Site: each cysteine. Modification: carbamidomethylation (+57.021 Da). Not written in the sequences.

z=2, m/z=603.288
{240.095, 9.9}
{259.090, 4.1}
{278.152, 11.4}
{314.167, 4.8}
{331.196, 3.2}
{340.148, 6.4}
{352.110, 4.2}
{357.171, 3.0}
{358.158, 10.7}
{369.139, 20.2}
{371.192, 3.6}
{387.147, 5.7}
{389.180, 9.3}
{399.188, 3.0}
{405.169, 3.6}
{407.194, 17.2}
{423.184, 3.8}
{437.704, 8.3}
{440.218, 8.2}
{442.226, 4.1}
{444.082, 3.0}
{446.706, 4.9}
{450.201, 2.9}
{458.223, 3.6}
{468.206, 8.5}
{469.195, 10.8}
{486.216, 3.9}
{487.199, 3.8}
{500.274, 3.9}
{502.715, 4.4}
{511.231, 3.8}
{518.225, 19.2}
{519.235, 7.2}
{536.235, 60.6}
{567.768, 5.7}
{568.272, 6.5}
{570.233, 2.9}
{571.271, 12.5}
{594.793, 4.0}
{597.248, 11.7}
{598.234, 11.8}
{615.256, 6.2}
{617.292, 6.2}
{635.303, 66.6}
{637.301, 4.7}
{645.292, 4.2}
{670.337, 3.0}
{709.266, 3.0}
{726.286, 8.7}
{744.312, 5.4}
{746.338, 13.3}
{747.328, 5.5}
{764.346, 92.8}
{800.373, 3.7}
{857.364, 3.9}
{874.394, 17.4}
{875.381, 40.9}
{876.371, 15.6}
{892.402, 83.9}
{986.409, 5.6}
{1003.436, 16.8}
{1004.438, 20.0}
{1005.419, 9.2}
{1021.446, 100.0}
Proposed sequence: ALEQQ[Deamidated]VEEMK
Match confidence: 99%
Modifications: deamidation on Q5
Chemical formula: C50H84N12O20S
Theoretical neutral mass: 1204.5646 Da
Explained intensity: 79%
Bond coverage: 8 of 9
Source protein: Myosin-9 (MYH9, P35579)
Precursor neutral mass: 1204.561 Da
Residues whose order the peaks leave open: M9-K10
Peak identities: y8 (1021.446), y6 (764.346), y7 (892.402), y5 (635.303), y4 (536.235), y7-NH3 (875.381), internal EQQ[Deamidated]-H2O (369.139), y8-H2O M+1 (1004.438), y4-H2O (518.225), y7-H2O (874.394), y3 (407.194), y8-H2O (1003.436), y6-H2O (746.338), b5 (571.271), y2 (278.152), internal Q[Deamidated]VE (358.158), y3-H2O (389.180), y7-H2O^2 (437.704), y9^2 M+1 (568.272), internal Q[Deamidated]VE-H2O (340.148), y5-H2O (617.292), internal EQQ[Deamidated] (387.147), y9^2 (567.768), y7^2 (446.706), b3 (314.167), y8-NH3^2 (502.715), internal EE (259.090), b4 (442.226), internal EQQ[Deamidated]V (486.216), y8^2 (511.231), internal Q[Deamidated]VEE (487.199), internal LEQ (371.192), b6 (670.337)

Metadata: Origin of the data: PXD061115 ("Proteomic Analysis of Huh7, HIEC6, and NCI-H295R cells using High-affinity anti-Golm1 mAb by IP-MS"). Sample origin: Homo sapiens. Sample conditions: strain: NCI-H295R; treatment: control IgG pull-down; extract: immunoprecipitation. The peptides come from proteins digested with trypsin. The peptides were measured on Bruker Daltonics timsTOF series.